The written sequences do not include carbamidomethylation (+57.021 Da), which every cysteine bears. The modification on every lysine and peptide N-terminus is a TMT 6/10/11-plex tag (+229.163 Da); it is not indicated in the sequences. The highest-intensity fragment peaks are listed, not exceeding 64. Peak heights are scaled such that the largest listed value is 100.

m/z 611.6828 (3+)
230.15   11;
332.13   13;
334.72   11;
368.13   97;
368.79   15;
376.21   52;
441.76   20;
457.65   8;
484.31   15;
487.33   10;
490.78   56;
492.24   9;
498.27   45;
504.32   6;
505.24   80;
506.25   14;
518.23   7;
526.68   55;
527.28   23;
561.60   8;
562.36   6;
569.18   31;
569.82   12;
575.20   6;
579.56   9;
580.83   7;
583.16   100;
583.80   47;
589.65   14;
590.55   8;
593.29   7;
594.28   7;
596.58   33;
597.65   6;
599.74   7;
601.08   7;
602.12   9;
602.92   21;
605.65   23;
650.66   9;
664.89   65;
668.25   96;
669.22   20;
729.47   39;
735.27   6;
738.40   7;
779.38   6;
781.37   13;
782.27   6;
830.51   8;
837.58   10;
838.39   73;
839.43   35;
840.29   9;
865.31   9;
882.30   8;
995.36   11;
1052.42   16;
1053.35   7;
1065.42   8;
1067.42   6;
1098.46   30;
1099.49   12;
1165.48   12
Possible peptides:
  RFSDFLGLYEK | very strong
Formula: C81[13C]8H135N17[15N]2O22
Precursor mass error: +1.5 ppm
Intensity explained: 67%
Bond coverage: 8 of 10
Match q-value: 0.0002
Protein match: Sorting nexin-1 (SNX1, Q13596)
Position in protein: 186-196
Observed mass: 1832.027 Da
Peak labels:
334.72	y3++
368.13	b4++
376.21	y1
441.76	b5++
498.27	b6++
505.24	y2
506.25	y2 isotope
526.68	b7++
583.16	b8++
605.65	prec-H2O+++
650.66	y9++
664.89	b9++
668.25	y3
669.22	y3 isotope
729.47	b10++
735.27	b4
781.37	y4
782.27	y4 isotope
838.39	y5
839.43	y5 isotope
865.31	b5-NH3
882.30	b5
995.36	b6
1052.42	b7
1053.35	b7 isotope
1098.46	y7
1099.49	y7 isotope
1165.48	b8

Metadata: The sample was obtained from Homo sapiens. Sample conditions: material: cultured cells (cell lysate); medium: RPMI with 10% FBS. Proteins were cut into peptides with trypsin. Fragmentation: CID; instrument: Orbitrap Fusion Lumos. Fragment m/z values are accurate only to about 0.5.